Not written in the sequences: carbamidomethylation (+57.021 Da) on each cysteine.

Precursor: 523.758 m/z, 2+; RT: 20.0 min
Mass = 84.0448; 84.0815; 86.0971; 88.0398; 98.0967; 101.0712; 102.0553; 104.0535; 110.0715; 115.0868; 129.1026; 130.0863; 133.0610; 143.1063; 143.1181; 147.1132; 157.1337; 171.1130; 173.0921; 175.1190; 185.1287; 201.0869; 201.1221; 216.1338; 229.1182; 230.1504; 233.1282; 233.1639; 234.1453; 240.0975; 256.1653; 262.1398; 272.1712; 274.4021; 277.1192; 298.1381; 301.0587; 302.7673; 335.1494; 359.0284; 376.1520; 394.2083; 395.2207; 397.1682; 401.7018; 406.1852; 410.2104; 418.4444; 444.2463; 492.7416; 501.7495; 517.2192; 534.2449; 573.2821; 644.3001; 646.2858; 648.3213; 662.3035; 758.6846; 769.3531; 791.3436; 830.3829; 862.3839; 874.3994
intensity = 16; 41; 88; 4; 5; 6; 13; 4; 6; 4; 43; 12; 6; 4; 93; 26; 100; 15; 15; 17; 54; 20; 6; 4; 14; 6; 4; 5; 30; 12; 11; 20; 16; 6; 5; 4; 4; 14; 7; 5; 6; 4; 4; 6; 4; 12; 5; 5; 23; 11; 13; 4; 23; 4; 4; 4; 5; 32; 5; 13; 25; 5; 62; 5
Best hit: ALAEQQACR (prob. 99%)
Molecular formula: C41H71N15O15S
Cleavages seen: 7 of 8
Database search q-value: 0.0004
Precursor neutral mass: 1045.501 Da
Peak assignments: 84.0448 imm(E-H2O), 86.0971 imm(L/I), 101.0712 imm(Q), 102.0553 imm(E), 157.1337 a2, 173.0921 int. AE-CO, 175.1190 y1, 185.1287 b2, 201.0869 int. AE, 256.1653 b3, 335.1494 y2, 406.1852 y3, 517.2192 y4-NH3, 534.2449 y4, 662.3035 y5, 791.3436 y6, 862.3839 y7

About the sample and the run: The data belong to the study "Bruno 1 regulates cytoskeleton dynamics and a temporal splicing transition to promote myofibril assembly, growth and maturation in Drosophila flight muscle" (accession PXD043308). The sample was obtained from Drosophila melanogaster. Conditions of this sample: material: flight muscle. The peptides result from digestion with trypsin. Fragmentation was carried out by HCD, with Q Exactive HF as the instrument.